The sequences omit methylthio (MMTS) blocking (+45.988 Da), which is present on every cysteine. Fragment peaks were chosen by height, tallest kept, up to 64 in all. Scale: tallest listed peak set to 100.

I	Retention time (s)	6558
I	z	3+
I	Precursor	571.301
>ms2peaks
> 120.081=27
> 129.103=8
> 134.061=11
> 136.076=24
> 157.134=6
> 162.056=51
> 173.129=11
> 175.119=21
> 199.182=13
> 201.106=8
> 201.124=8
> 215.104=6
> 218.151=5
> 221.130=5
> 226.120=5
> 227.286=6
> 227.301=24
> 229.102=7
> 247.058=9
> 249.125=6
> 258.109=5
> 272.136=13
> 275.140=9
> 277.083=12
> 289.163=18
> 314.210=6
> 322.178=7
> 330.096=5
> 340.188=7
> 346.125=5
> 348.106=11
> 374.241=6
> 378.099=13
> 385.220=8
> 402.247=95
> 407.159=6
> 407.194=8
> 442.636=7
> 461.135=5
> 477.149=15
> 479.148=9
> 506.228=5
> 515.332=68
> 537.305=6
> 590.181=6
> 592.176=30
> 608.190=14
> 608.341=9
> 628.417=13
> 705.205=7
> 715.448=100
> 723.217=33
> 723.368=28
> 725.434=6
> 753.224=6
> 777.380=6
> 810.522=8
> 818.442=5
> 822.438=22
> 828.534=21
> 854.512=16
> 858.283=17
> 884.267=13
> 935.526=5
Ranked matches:
1. FTSAIQEIVDAYGVAK (confidence 99%)
PTMs: none | Elemental formula: C78H122N18O25 | Order not shown by the fragments: F1-T2, S3-A4, I5-E7, G13-V14, A15-K16
Peak labels: F immonium (120.081), y1-H2O (129.103), Y immonium (136.076), y2-NH3 (201.124), y2 (218.151), a2 (221.130), b2 (249.125), y4 (374.241), b4 (407.194), y5 (537.305), y6 (608.341), y7 (723.368), b7 (777.380), y8 (822.438), y9 (935.526)

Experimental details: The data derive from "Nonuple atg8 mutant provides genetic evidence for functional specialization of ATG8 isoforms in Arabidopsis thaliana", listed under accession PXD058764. This sample is of Arabidopsis thaliana origin. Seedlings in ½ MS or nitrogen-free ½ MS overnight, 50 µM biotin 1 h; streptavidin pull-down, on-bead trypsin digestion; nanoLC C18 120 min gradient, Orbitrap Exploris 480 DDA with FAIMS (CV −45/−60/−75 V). Sample conditions: strain: Col-0; material: seedlings, 7-day-old; extract: streptavidin pull-down of biotinylated proteins, on-bead trypsin digest. enzyme=trypsin. MS instrument: Orbitrap Exploris 480 | fragmentation: HCD.